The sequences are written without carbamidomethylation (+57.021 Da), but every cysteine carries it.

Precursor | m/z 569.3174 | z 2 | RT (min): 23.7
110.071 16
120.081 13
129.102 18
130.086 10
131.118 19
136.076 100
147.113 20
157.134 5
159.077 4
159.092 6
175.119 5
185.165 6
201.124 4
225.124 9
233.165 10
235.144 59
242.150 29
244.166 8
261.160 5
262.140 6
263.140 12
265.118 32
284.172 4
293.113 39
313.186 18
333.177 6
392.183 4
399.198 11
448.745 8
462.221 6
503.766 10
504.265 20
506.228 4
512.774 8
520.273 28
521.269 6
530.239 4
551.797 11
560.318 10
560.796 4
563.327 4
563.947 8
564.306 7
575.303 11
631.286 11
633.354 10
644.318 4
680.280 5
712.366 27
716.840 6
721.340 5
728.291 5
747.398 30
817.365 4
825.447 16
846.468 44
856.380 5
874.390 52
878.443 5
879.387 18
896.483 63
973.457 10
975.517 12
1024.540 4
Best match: LQAIHLEGEK
ID confidence: high, 99%
Molecular formula: C50H84N14O16; Mass error: +1.1 ppm; Cleavages seen: 8 of 9; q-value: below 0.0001
Peak labels:
896.483,y_8
242.150,b_2
712.366,y_6
147.113,y_1
504.265,y_9-17(2+)
129.102,y_1-18
313.186,b_3
825.447,y_7
110.071,Imm-H
575.303,y_5
130.086,y_1-17
503.766,y_9-18(2+)
560.318,p-18(2+)
225.124,b_2-17
512.774,y_9(2+)
448.745,y_8(2+)
462.221,y_4
333.177,y_3
1024.540,y_9
563.327,b_5
Probably co-isolated: YEVNIGSSAAK [z=2] - b_2 293.113, b_3 392.183, y_6 520.273, y_7 633.354, y_8 747.398, y_9 846.468

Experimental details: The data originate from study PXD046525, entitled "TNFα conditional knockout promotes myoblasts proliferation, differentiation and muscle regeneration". The sample comes from Mus musculus. Conditions of this sample: material: primary myoblasts; genotype: floxed control (Tnf flox); time: 2 days differentiation; extract: nuclear protein fraction. The proteins were cleaved with trypsin. Mass spectrometer Orbitrap Exploris 480, fragmentation HCD.